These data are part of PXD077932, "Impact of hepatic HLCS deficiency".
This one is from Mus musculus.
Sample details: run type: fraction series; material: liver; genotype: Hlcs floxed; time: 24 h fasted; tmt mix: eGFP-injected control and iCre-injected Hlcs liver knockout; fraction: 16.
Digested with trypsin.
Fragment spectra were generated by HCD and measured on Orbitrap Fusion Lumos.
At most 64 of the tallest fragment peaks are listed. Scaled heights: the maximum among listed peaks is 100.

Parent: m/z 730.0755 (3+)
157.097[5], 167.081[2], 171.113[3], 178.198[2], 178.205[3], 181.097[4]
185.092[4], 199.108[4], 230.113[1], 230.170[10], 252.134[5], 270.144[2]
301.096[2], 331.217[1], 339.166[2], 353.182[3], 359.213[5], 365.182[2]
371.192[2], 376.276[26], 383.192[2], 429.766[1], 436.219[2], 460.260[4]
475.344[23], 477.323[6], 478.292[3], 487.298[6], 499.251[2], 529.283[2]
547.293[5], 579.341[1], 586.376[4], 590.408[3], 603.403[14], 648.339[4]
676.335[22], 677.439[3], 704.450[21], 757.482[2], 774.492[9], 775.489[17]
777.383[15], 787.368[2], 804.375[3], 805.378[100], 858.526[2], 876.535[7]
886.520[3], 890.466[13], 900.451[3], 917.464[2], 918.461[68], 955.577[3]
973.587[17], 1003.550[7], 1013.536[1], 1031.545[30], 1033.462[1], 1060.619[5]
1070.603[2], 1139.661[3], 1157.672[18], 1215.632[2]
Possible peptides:
* [+229.1629]-ETSEELLPSPTATQVK[+229.1629]	near certain, 99%
PTMs: a TMT 6/10/11-plex tag on the N-terminus and a TMT 6/10/11-plex tag on K16; Monoisotopic mass: 2187.2040 Da; Precursor mass error: +0.3 ppm; Explained intensity: 91%; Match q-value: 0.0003; Organism: Mus musculus; Residues the ladder does not order: none
Labelled peaks: 805.378 -> b5, 918.461 -> b6, 1031.545 -> b7, 376.276 -> y1, 475.344 -> y2, 676.335 -> b4, 704.450 -> y4, 1157.672 -> y9, 775.489 -> y5, 973.587 -> y7, 777.383 -> a5, 603.403 -> y3, 890.466 -> a6, 230.170 -> tag ion, 876.535 -> y6, 1003.550 -> a7, 487.298 -> y7^2, 547.293 -> b3, 1060.619 -> y8, 157.097 -> int PS-CO, 252.134 -> int PTA-H2O, 359.213 -> b1, 185.092 -> int PS, 586.376 -> y3-NH3, 648.339 -> a4, 181.097 -> int PT-H2O, 460.260 -> b2, 199.108 -> int PT, 478.292 -> y7-H2O^2, 1139.661 -> y9-H2O, 955.577 -> y7-H2O, 171.113 -> int PT-CO, 900.451 -> b6-H2O, 167.081 -> int PS-H2O, 270.144 -> int PTA, 787.368 -> b5-H2O, 1215.632 -> b9, 858.526 -> y6-H2O, 499.251 -> int PTATQ, 757.482 -> y5-H2O, 383.192 -> int PSPT, 371.192 -> int PTAT, 529.283 -> b3-H2O, 230.113 -> int TQ, 1013.536 -> b7-H2O, 579.341 -> y9^2, 429.766 -> y6-H2O^2, 331.217 -> a1